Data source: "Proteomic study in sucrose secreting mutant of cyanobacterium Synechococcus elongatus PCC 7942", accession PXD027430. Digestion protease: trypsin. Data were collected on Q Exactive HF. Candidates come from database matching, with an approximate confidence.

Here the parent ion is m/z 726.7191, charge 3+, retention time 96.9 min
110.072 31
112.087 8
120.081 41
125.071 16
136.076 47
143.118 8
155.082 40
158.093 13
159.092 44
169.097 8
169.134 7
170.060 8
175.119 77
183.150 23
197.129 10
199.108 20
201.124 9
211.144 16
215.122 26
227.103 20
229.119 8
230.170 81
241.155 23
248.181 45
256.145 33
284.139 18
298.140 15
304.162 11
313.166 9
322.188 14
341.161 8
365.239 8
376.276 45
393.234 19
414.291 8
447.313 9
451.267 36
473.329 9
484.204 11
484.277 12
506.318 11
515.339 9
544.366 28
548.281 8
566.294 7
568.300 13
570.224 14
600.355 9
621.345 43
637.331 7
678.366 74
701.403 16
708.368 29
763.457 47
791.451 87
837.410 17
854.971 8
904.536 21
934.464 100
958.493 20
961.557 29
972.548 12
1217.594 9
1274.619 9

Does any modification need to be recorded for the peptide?
Yes. To be listed: a TMT 6/10/11-plex tag on the N-terminus.

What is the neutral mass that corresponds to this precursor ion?
Neutral mass = 3 × (m/z − 1.00728) = 2177.135 Da.

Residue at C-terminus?
Arginine, i.e. R.

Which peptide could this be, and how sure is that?
  [TMT6plex]-YLDGLIGPWPEAADLYR (almost certain)

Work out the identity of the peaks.
immonium R-NH3 at 112.087; immonium Y at 136.076; internal-GP at 155.082; y1-NH3 at 158.093; immonium W at 159.092; y1 at 175.119; internal-PE-CO at 199.108; internal-LD-CO at 201.124; internal-PE at 227.103; internal-LD at 229.119; intact tag at 230.170; internal-PW-CO at 256.145; internal-PW at 284.139; internal-PEA at 298.140; internal-GPW at 341.161; a1 at 365.239; b1 at 393.234; y3 at 451.267; internal-PEAAD at 484.204; b2 at 506.318; y4-H2O at 548.281; y4 at 566.294; b3 at 621.345; y5 at 637.331; b4 at 678.366; y6 at 708.368; a5 at 763.457; b5 at 791.451; y7 at 837.410; b6 at 904.536; y8 at 934.464; b7 at 961.557; y10 at 1217.594; y11 at 1274.619

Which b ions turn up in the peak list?
b1, b2, b3, b4, b5, b6 and b7.